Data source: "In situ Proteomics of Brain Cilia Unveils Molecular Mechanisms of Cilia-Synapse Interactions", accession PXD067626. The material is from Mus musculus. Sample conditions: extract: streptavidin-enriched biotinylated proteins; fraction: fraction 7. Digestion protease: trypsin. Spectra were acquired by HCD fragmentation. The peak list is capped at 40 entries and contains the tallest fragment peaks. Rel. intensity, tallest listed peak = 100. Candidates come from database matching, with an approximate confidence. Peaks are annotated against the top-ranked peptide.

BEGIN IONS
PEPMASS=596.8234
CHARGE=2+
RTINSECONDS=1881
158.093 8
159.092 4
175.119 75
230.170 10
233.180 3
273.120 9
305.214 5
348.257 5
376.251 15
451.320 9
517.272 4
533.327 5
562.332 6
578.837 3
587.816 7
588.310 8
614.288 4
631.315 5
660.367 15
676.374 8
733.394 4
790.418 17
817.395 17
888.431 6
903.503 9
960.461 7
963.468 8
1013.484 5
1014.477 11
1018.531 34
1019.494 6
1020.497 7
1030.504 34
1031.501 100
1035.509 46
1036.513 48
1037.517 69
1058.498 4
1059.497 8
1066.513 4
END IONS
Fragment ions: 175.119 y1 +R | 517.272 y5 | 631.315 y6 +N | 817.395 y7 +W | 376.251 b1 +(+304.21)-A | 562.332 b2 +W | 676.374 b3 +N | 733.394 b4 +G | 790.418 b5 +G | 903.503 b6 +L | 1018.531 b7 +D | 158.093 y1-17 | 273.120 y2-17 | 614.288 y6-17 | 348.257 a1 | 587.816 precursor-18(2+) | 588.310 precursor-17(2+) | 159.092 imm W | 305.214 whole tag
Assignment: (+304.21)-AWNGGLDR
Certainty: firm, 99%
Modified residues: a TMTpro tag on the N-terminus
Calculated monoisotopic mass: 1191.6321 Da
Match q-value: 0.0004
Species: Mus musculus
Peptide ends: one end was not made by the enzyme